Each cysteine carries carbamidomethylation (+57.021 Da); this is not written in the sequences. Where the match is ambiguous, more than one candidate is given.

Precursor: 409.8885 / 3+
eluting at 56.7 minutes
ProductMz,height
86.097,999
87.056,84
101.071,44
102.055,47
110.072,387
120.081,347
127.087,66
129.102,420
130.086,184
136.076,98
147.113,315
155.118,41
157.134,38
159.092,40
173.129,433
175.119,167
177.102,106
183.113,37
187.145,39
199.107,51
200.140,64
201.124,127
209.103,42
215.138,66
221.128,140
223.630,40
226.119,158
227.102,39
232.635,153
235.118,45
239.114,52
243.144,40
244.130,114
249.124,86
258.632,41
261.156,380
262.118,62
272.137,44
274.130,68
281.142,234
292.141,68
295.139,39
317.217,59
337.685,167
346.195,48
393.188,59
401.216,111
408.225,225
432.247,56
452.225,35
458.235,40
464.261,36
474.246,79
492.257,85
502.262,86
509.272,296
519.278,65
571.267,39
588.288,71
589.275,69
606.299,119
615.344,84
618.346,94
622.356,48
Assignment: GPHTVNITFNK
How sure: near certain
Mods: none; Elemental formula: C55H86N16O16; Calculated monoisotopic mass: 1226.6408 Da; Precursor mass error: +2.4 ppm; Matched intensity: 71%; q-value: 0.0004; Protein: Calponin-homology (CH) domain-containing protein (fln-2, D0VWL6); Protein's organism: Caenorhabditis elegans; Measured neutral mass: 1226.644 Da
Peak labels:
imm L/I 86.097
int. TV-CO 173.129
y1-H2O 129.102
imm H 110.072
y2 261.156
imm F 120.081
y1 147.113
y4 509.272
y3 408.225
y1-NH3 130.086
int. TF-CO 221.128
int. TV 201.124
b6 606.299
y2-NH3 244.130
int. TF 249.124
b5 492.257
imm N 87.056
b5-H2O 474.246
b6-H2O 588.288
b6-NH3 589.275
b3-H2O 274.130
b3 292.141
a2 127.087
int. IT 215.138
int. FN 262.118
b4 393.188
int. HT 239.114
y5 622.356
int. PH 235.118
y2-H2O 243.144
b6-NH3++ 295.139
int. IT-CO 187.145
int. TV-H2O 183.113
a5 464.261
int. HTVN 452.225

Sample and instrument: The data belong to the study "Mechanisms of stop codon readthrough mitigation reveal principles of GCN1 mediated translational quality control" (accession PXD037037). Organisms in this study: Caenorhabditis elegans and Homo sapiens. Digestion: trypsin. Which instrument and fragmentation? Q Exactive HF and HCD.